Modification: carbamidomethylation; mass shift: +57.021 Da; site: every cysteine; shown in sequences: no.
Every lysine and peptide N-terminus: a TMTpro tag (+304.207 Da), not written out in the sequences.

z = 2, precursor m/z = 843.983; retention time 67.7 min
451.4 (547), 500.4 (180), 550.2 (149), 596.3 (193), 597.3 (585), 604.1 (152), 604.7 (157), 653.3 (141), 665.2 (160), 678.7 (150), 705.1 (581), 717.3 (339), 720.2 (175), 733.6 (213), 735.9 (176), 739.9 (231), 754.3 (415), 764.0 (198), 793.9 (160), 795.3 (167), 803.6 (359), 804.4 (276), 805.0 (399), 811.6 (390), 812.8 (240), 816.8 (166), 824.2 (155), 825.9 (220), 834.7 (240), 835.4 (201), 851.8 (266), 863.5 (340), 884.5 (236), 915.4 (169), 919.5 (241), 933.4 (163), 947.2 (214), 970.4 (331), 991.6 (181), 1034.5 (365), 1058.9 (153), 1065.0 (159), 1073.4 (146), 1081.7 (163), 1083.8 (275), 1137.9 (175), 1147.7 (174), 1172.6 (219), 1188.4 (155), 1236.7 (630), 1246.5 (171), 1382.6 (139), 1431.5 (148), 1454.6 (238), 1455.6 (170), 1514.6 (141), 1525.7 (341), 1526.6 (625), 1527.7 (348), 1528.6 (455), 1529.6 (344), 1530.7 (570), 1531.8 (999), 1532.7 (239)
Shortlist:
1) PTTLSETMAK, confident
Modified residues: only the fixed ones | Calculated mass: 1685.9519 Da | Explained intensity: 18% | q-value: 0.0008 | From protein: UDP-glucuronosyltransferase (Ugt2b34, Q8K154) | Residues: 246-255 | Taxon: Mus musculus | Precursor neutral mass: 1685.951 Da
Marked peaks: 451.4 y1; 653.3 y3; 717.3 b4; 754.3 y4; 915.4 b6-18; 933.4 b6; 970.4 y6; 1034.5 b7; 1236.7 b9

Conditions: The analysed material came from Mus musculus. Cleaved with trypsin. Run on Orbitrap Eclipse, fragmented with CID. Fragment masses are of low resolution, good to about 0.5 m/z.